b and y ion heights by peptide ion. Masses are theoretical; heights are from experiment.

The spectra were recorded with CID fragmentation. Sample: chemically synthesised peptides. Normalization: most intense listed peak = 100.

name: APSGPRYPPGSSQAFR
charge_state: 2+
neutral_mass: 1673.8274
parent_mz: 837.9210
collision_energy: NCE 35
peak_mz: [256.129, 313.151, 322.187, 393.224, 410.203, 425.214, 462.240, 473.741, 521.283, 534.267, 566.305, 608.315, 633.323, 641.812, 677.331, 681.849, 695.347, 710.360, 729.368, 750.865, 752.369, 753.876, 802.402, 826.421, 849.421, 923.473, 946.474, 980.495, 1067.527, 1109.537, 1154.559, 1265.639, 1282.617, 1353.655, 1362.691, 1419.713, 1500.723]
rel_int: [2, 1, 3, 2, 1, 2, 1, 3, 4, 2, 14, 8, 7, 7, 8, 12, 4, 11, 26, 7, 5, 20, 19, 8, 12, 1, 100, 5, 4, 35, 4, 2, 9, 9, 1, 1, 18]
label: ["b3", "b4", "y2", "y3", "b5", "y8^2+", "b9^2+", "y9^2+", "y4", "b11^2+", "b6", "y5", "y11^2+", "b13^2+", "b14^2+", "y12^2+", "y6", "y13^2+", "b7", "b15^2+", "y7", "y14^2+", "y15^2+", "b8", "y8", "b9", "y9", "b10", "b11", "y10", "b12", "y11", "b13", "b14", "y12", "y13", "b15"]

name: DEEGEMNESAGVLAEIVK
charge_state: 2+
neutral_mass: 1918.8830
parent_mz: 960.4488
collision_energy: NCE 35
peak_mz: [359.265, 374.119, 431.141, 450.282, 488.308, 558.319, 559.345, 560.183, 615.340, 672.429, 680.861, 691.224, 745.382, 771.497, 773.893, 805.267, 828.519, 838.414, 899.556, 934.309, 986.588, 1021.341, 1092.379, 1115.631, 1149.400, 1229.674, 1248.469, 1360.714, 1361.553, 1432.590, 1489.757, 1546.778, 1561.632, 1674.716, 1675.821, 1773.785, 1804.863]
rel_int: [9, 5, 3, 1, 22, 3, 38, 19, 4, 100, 2, 13, 4, 12, 9, 11, 91, 43, 46, 38, 90, 11, 21, 44, 8, 68, 41, 56, 36, 20, 8, 14, 12, 12, 6, 18, 1]
label: ["y3", "b3", "b4", "y9^2+", "y4", "y11^2+", "y5", "b5", "y12^2+", "y6", "y13^2+", "b6", "y14^2+", "y7", "y15^2+", "b7", "y8", "y16^2+", "y9", "b8", "y10", "b9", "b10", "y11", "b11", "y12", "b12", "y13", "b13", "b14", "y14", "y15", "b15", "b16", "y16", "b17", "y17"]

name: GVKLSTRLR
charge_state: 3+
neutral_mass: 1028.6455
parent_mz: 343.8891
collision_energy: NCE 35
peak_mz: [143.100, 157.097, 175.119, 222.656, 243.158, 273.180, 285.192, 288.203, 293.682, 316.696, 371.732, 373.238, 398.276, 437.285, 485.308, 486.819, 545.352, 586.356, 632.384, 745.468]
rel_int: [1, 4, 3, 1, 1, 1, 1, 1, 1, 8, 1, 42, 1, 100, 1, 1, 1, 1, 1, 1]
label: ["b3^2+", "b2", "y1", "y3^2+", "b5^2+", "y4^2+", "b3", "y2", "b6^2+", "y5^2+", "b7^2+", "y6^2+", "b4", "y7^2+", "b5", "y8^2+", "y4", "b6", "y5", "y6"]

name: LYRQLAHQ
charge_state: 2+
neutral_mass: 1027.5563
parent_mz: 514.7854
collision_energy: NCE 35
peak_mz: [147.076, 277.155, 281.161, 284.135, 298.661, 355.172, 373.221, 376.712, 433.256, 441.751, 458.243, 468.257, 561.314, 596.315, 674.398, 745.436, 752.416, 882.494, 915.480]
rel_int: [3, 1, 1, 19, 1, 9, 1, 3, 12, 100, 13, 2, 4, 2, 19, 67, 5, 37, 1]
label: ["y1", "b2", "b4^2+", "y2", "y5^2+", "y3", "b6^2+", "y6^2+", "b3", "b7^2+", "y7^2+", "y4", "b4", "y5", "b5", "b6", "y6", "b7", "y7"]

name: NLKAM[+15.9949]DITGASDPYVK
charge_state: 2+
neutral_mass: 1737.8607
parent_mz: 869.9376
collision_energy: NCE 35
peak_mz: [246.181, 356.229, 409.245, 427.266, 452.234, 469.235, 480.745, 506.297, 516.263, 574.302, 583.290, 617.293, 621.324, 665.819, 689.329, 692.327, 708.356, 747.351, 756.374, 779.393, 796.885, 802.413, 812.916, 836.415, 903.460, 937.463, 960.482, 1031.519, 1050.547, 1118.551, 1165.573, 1233.578, 1312.609, 1330.631, 1383.646, 1493.694, 1511.741, 1592.762, 1624.825]
rel_int: [1, 3, 4, 5, 1, 1, 1, 100, 1, 5, 4, 1, 4, 2, 14, 6, 12, 7, 45, 6, 5, 11, 9, 20, 7, 23, 4, 10, 20, 3, 12, 92, 11, 1, 29, 2, 2, 6, 1]
label: ["y2", "b3", "y3", "b4", "b8^2+", "y9^2+", "b9^2+", "y4", "b10^2+", "b5", "y11^2+", "b12^2+", "y5", "b13^2+", "b6", "y13^2+", "y6", "b14^2+", "y14^2+", "y7", "b15^2+", "b7", "y15^2+", "y8", "b8", "y9", "b9", "b10", "y10", "b11", "y11", "b12", "y12", "b13", "y13", "b14", "y14", "b15", "y15"]